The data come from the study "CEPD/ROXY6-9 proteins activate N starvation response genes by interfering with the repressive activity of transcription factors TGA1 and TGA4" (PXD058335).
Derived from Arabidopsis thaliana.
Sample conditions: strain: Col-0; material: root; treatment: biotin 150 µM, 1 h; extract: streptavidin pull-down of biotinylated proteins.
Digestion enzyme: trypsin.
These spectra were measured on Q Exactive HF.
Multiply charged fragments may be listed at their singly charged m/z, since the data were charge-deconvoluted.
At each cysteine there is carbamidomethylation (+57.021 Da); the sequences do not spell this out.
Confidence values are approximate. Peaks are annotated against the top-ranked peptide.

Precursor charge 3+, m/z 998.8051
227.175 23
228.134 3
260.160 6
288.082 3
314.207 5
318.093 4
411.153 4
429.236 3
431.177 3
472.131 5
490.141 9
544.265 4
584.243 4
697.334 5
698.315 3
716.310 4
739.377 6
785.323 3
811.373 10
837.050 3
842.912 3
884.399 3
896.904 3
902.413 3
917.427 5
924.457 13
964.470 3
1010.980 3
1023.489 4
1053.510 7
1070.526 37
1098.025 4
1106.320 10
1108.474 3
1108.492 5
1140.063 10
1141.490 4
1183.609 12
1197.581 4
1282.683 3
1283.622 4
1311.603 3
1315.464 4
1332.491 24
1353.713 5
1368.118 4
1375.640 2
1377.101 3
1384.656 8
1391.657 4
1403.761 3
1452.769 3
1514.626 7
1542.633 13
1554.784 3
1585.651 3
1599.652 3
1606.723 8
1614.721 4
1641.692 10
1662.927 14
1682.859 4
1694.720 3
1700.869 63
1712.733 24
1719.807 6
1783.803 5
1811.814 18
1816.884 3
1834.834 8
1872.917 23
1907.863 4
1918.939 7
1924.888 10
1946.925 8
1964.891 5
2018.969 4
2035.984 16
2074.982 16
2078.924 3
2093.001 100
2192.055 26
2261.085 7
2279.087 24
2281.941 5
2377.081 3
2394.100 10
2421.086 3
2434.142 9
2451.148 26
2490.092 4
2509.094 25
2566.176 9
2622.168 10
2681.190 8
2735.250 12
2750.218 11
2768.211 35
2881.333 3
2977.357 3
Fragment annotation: 260.160 [y2], 739.377 [y6], 1070.526 [y9], 1183.609 [y10], 1282.683 [y11], 1353.713 [y12], 1452.769 [y13], 1662.927 [y15], 1872.917 [y17], 2035.984 [y18], 2093.001 [y19], 2192.055 [y20], 2279.087 [y21], 1140.063 [y21^2], 2394.100 [y22], 1197.581 [y22^2], 2451.148 [y23], 2566.176 [y24], 2681.190 [y25], 2768.211 [y26], 2881.333 [y27], 227.175 [b2], 314.207 [b3], 429.236 [b4], 544.265 [b5], 716.310 [b7], 902.413 [b9], 1332.491 [b13], 1542.633 [b15], 1641.692 [b16], 1712.733 [b17], 1811.814 [b18], 1924.888 [b19], 2735.250 [b26], 1368.118 [b26^2], 1053.510 [y9-NH3], 2018.969 [y18-NH3], 2074.982 [y19-H2O], 2261.085 [y21-H2O], 2377.081 [y22-NH3], 2434.142 [y23-NH3], 2750.218 [y26-H2O], 1375.640 [y26-H2O^2], 785.323 [b8-H2O], 884.399 [b9-H2O], 1694.720 [b17-H2O], 2490.092 [b24-H2O], 1514.626 [a15], 1783.803 [a18], 228.134 [int IN], 288.082 [int DDG], 318.093 [int SDD], 431.177 [int LSDD], 584.243 [int PSFHD], 697.334 [int PSFHDI]
Top candidate: LLSDDGDSVGYGDPLVAVLPSFHDINIQ, carrying a calcium ion in place of two protons (+37.947 Da) at an undetermined site, probability 0.90